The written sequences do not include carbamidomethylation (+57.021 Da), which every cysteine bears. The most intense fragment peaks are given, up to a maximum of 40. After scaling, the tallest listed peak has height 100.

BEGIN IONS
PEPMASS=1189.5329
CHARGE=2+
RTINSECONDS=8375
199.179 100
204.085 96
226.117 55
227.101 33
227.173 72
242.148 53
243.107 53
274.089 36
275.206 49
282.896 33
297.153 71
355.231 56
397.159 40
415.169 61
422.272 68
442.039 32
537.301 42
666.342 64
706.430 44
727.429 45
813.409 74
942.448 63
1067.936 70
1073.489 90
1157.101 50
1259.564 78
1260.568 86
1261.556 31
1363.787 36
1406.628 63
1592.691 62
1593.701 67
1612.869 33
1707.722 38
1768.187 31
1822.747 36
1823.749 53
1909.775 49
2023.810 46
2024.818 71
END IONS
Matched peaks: {"a(2)": 199.18, "b(2)": 227.17, "internal LQ": 242.15, "internal QN": 243.11, "y(2)": 275.21, "b(3)": 355.23, "y(3)": 422.27, "y(4)": 537.30, "y(5)": 666.34, "y(6)": 813.41, "y(7)": 942.45, "y(17)-NH3^2": 1067.94, "y(8)": 1073.49, "y(9)": 1259.56, "y(9) isotope": 1260.57, "y(10)": 1406.63, "y(12)": 1592.69, "y(12) isotope": 1593.70, "y(13)": 1707.72, "y(14)": 1822.75, "b(15)-H2O": 1823.75, "y(15)": 1909.78, "y(16)": 2023.81, "y(16) isotope": 2024.82}
ID: ILQNSDDGEFWMEFEDFKK [firm]
Share of listed intensity explained: 67% | Bond coverage: 15 of 18 | Taxon: Sparus aurata | Observed mass: 2377.051 Da

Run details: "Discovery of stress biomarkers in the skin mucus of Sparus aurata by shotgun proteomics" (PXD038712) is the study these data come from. Sample species: Sparus aurata. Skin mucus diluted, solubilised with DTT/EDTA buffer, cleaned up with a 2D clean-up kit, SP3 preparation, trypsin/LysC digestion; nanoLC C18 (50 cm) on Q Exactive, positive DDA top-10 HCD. The proteins were cleaved with trypsin. Which instrument? Q Exactive.